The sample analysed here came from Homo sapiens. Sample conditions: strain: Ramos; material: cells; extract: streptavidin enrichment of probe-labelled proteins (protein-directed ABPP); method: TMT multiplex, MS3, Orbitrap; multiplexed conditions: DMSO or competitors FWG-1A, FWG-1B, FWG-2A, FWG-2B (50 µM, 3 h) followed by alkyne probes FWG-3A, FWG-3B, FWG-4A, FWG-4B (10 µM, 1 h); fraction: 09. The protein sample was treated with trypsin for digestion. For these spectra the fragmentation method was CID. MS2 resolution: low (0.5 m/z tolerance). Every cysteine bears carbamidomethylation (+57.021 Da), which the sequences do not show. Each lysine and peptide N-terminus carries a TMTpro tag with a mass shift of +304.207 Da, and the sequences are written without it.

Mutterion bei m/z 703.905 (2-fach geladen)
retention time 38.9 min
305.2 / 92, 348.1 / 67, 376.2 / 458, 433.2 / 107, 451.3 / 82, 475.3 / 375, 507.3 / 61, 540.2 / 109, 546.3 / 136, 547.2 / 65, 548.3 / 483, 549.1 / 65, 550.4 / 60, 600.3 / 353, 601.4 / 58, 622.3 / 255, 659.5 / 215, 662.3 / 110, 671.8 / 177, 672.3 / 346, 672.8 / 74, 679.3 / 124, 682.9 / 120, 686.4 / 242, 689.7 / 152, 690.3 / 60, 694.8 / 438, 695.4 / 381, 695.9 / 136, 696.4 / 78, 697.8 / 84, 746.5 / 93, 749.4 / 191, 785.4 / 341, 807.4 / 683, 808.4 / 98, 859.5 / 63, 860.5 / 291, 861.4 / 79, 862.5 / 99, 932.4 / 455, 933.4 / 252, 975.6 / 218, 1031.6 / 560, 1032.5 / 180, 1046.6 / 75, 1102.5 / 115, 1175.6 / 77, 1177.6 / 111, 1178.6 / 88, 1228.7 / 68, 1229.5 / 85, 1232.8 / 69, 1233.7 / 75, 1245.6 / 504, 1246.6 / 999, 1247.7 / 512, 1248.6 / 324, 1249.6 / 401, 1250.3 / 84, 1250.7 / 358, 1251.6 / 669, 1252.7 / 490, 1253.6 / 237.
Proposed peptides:
1) AVFGQPAAVSR (99%)
Formula: C57[13C]7H104N16[15N]2O17; Matched intensity: 36%; Backbone bonds with an ion: 8 of 10; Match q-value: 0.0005; Protein: Torsin-4A (TOR4A, Q9NXH8); Taxon: Homo sapiens; Measured neutral mass: 1405.795 Da; Order not fixed by the main ion series: P6-A7, V9-S10
Peak assignments:
305.2 / 92 = unassigned, 348.1 / 67 = unassigned, 376.2 / 458 = b1, 433.2 / 107 = unassigned, 451.3 / 82 = unassigned, 475.3 / 375 = b2, 507.3 / 61 = y10-18^2, 540.2 / 109 = unassigned, 546.3 / 136 = unassigned, 547.2 / 65 = unassigned, 548.3 / 483 = unassigned, 549.1 / 65 = unassigned, 550.4 / 60 = unassigned, 600.3 / 353 = y6, 601.4 / 58 = y6 iso1, 622.3 / 255 = b3, 659.5 / 215 = unassigned, 662.3 / 110 = b4-17, 671.8 / 177 = unassigned, 672.3 / 346 = unassigned, 672.8 / 74 = unassigned, 679.3 / 124 = b4, 682.9 / 120 = unassigned, 686.4 / 242 = unassigned, 689.7 / 152 = unassigned, 690.3 / 60 = unassigned, 694.8 / 438 = precursor-18^2, 695.4 / 381 = unassigned, 695.9 / 136 = unassigned, 696.4 / 78 = unassigned, 697.8 / 84 = unassigned, 746.5 / 93 = unassigned, 749.4 / 191 = unassigned, 785.4 / 341 = y8, 807.4 / 683 = b5, 808.4 / 98 = b5 iso1, 859.5 / 63 = unassigned, 860.5 / 291 = unassigned, 861.4 / 79 = unassigned, 862.5 / 99 = unassigned, 932.4 / 455 = y9, 933.4 / 252 = y9 iso1, 975.6 / 218 = b7, 1031.6 / 560 = y10, 1032.5 / 180 = y10 iso1, 1046.6 / 75 = b8, 1102.5 / 115 = unassigned, 1175.6 / 77 = unassigned, 1177.6 / 111 = unassigned, 1178.6 / 88 = unassigned, 1228.7 / 68 = unassigned, 1229.5 / 85 = unassigned, 1232.8 / 69 = b10, 1233.7 / 75 = unassigned, 1245.6 / 504 = unassigned, 1246.6 / 999 = unassigned, 1247.7 / 512 = unassigned, 1248.6 / 324 = unassigned, 1249.6 / 401 = unassigned, 1250.3 / 84 = unassigned, 1250.7 / 358 = unassigned, 1251.6 / 669 = unassigned, 1252.7 / 490 = unassigned, 1253.6 / 237 = unassigned.